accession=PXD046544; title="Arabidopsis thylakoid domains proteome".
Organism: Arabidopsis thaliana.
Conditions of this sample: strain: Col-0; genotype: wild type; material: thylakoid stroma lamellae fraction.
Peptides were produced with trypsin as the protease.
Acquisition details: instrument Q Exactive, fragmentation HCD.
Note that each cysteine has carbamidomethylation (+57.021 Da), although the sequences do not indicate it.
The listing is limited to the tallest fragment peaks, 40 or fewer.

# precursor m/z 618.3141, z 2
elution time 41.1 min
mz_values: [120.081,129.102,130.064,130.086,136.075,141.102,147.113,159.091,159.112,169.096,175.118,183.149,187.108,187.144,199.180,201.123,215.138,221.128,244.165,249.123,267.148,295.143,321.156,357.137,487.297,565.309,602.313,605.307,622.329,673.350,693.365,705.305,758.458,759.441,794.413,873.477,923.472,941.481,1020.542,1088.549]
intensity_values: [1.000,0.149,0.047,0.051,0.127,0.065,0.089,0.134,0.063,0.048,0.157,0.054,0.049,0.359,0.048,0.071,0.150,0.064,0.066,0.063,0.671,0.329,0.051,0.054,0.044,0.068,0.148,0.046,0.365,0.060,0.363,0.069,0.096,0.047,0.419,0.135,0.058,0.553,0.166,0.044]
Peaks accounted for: y1 +R at 175.118; y5 at 565.309; y6 +G at 622.329; y7 +A at 693.365; y8 +T at 794.413; y9 +F at 941.481; y10 +F at 1088.549; b2 +FF at 295.143; y2-17 at 321.156; y6-17 at 605.307; y9-18 at 923.472; a2 at 267.148; internal FT-28 at 221.128; internal FT at 249.123; imm. F at 120.081; imm. Y at 136.075
Best match: FFFTAGGGIYR (confidence 99%)
Modified residues: none
Chemical formula: C61H82N14O14
Error: +0.1 ppm
Bond coverage: 7 of 10
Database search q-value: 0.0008